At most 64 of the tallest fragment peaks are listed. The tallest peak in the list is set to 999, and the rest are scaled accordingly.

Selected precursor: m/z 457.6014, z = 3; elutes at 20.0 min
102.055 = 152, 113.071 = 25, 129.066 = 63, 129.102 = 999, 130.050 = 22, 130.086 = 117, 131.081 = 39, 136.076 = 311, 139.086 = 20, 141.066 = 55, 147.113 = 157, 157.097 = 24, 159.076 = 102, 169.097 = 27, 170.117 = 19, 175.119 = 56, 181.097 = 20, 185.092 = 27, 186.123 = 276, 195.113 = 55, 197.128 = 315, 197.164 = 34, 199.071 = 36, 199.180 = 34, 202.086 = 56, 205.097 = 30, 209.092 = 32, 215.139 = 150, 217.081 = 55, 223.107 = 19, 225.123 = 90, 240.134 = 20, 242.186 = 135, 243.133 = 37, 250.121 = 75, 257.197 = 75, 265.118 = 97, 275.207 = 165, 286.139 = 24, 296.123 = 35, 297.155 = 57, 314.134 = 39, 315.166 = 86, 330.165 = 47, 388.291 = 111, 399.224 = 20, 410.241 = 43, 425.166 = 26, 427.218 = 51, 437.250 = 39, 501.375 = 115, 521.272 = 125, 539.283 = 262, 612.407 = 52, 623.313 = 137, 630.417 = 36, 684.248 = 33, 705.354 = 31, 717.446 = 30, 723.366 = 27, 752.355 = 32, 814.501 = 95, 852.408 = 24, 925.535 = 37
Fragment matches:
ion	m/z
y1-H2O	129.102
b5-H2O	539.283
y2	275.207
y1	147.113
a1	102.055
a2	215.139
y1-NH3	130.086
y4	501.375
y3	388.291
y7	814.501
b2-H2O	225.123
int GKE	315.166
y2-H2O	257.197
int GKE-H2O	297.155
y5-H2O	612.407
int PSEI	427.218
int SEI	330.165
b4-H2O	410.241
int EPS	314.134
b2	243.133
y8-H2O	925.535
y5	630.417
int EPS-H2O	296.123
y6	717.446
b7-H2O	723.366
b8-H2O	852.408
Potential peptides:
1) ELGKEPSEIIKK: 99%
PTMs: none
Chemical formula: C61H107N15O20
Calculated mass: 1369.7817 Da
Error: +0.5 ppm
Explained intensity: 55%
Cleavages seen: 8 of 11
Organism: Priestia megaterium
Precursor neutral mass: 1369.782 Da
Order taken from the database: E1-L2, G3-E5

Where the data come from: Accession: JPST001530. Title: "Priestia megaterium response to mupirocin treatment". The specimen is from Priestia megaterium NBRC 15308 = ATCC 14581. Sample details: strain: NBRC 15308 (ATCC 14581). The proteins were cleaved with trypsin. The measurements were made on Q Exactive.